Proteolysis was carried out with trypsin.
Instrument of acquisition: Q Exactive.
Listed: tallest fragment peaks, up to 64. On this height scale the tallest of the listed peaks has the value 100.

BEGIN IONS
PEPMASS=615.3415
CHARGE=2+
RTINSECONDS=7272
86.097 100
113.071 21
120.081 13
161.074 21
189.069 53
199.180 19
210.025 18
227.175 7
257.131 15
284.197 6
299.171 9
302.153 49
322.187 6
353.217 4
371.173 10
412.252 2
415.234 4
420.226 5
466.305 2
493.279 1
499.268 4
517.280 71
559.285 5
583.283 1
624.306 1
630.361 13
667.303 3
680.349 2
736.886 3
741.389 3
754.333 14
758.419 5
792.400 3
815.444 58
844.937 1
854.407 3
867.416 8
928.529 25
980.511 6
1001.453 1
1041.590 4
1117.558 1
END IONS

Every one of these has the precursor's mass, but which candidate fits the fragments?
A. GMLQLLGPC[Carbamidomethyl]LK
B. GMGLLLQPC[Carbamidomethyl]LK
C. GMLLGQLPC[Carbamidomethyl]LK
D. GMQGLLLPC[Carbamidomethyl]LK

The answer is C.

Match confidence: confident, 99%
Fragment annotation: 86.10 = imm. L/I; 161.07 = a(2); 189.07 = b(2); 199.18 = internal-LL-CO; 227.18 = internal-LL; 284.20 = internal-LLG; 299.17 = internal-LGQ; 302.15 = b(3); 371.17 = internal-LPC[Carbamidomethyl]; 412.25 = internal-LLGQ; 415.23 = b(4); 420.23 = y(3); 499.27 = y(4)-H2O; 517.28 = y(4); 630.36 = y(5); 741.39 = y(6)-NH3; 758.42 = y(6); 815.44 = y(7); 928.53 = y(8)
Another precursor seems to contribute: ASSQLLEHLISSEEFR (3+, m/z 615.98): 322.19 = y(2); 667.30 = y(5); 754.33 = y(6); 867.42 = y(7); 980.51 = y(8); 1117.56 = y(9)